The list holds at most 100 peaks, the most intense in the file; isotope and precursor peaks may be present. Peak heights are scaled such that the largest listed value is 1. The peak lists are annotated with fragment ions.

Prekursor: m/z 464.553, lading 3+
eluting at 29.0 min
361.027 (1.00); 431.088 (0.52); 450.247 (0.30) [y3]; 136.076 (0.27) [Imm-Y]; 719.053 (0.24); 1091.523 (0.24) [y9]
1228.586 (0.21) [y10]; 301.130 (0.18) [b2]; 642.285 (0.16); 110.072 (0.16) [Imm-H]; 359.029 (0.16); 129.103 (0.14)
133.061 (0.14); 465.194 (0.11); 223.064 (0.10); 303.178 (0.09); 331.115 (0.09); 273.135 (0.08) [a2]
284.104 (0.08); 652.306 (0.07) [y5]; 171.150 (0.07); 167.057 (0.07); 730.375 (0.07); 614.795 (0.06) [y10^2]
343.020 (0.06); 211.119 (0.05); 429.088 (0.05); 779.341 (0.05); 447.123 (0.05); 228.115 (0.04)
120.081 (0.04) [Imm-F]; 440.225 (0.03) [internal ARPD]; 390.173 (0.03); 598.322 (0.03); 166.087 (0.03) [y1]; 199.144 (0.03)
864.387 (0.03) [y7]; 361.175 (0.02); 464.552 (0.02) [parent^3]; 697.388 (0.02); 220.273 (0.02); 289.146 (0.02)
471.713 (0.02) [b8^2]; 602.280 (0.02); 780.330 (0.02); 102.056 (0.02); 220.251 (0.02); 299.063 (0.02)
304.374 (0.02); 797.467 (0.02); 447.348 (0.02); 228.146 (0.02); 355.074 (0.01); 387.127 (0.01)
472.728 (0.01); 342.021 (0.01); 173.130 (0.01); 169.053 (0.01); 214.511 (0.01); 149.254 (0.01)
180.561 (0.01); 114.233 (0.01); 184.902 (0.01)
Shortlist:
1) YHARPDSDQRF | 0.99
PTMs: none; Elemental formula: C60H86N20O19; From protein: BRCA1-associated RING domain protein 1 (BARD1, Q99728); Residues: 722-732; Protein's organism: Homo sapiens; Observed mass: 1390.637 Da; Stretches of unproven order: A3-R4, P5-D6, S7-D8, Q9-R10

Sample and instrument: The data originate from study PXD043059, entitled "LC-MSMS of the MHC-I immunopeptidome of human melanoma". Organism: Homo sapiens. Sample conditions: extract: MHC class I immunoprecipitated peptides. A protease was not used on the sample before the peptides were measured. Data acquired on orbitrap.